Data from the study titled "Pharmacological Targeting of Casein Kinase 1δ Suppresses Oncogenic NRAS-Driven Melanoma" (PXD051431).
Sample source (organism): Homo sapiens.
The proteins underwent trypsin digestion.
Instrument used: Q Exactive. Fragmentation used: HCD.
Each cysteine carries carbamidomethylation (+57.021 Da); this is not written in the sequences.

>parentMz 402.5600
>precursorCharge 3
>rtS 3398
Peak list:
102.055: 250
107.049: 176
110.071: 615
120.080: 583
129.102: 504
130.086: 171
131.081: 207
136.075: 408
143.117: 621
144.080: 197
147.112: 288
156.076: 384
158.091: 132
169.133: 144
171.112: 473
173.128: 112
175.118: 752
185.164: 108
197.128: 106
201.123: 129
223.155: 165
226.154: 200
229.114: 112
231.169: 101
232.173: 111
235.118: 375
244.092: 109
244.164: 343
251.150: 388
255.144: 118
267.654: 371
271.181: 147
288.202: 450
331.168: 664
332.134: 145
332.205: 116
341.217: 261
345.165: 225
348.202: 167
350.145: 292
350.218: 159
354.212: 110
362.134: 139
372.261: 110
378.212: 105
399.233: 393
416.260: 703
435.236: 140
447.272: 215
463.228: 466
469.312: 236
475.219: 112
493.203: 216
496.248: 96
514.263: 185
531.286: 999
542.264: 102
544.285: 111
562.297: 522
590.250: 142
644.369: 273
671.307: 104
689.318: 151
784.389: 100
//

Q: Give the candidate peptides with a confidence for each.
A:
* DPHLVLDQLR (confidence 0.99)

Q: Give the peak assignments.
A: 110.07 imm H; 158.09 y1-NH3; 175.12 y1; 288.20 y2; 332.13 b3-H2O; 348.20 internal PHL; 350.15 b3; 350.22 internal HLV; 399.23 y3-NH3; 416.26 y3; 435.24 a4; 447.27 internal PHLV; 463.23 b4; 514.26 y4-NH3; 531.29 y4; 544.29 b5-H2O; 562.30 b5; 644.37 y5

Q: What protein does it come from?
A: Myosin-10 (MYH10, P35580), residues 691 to 700 (not unique: other genes encoding it, 1).

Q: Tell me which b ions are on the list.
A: b3, b4 and b5.

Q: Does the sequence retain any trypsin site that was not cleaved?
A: There are none.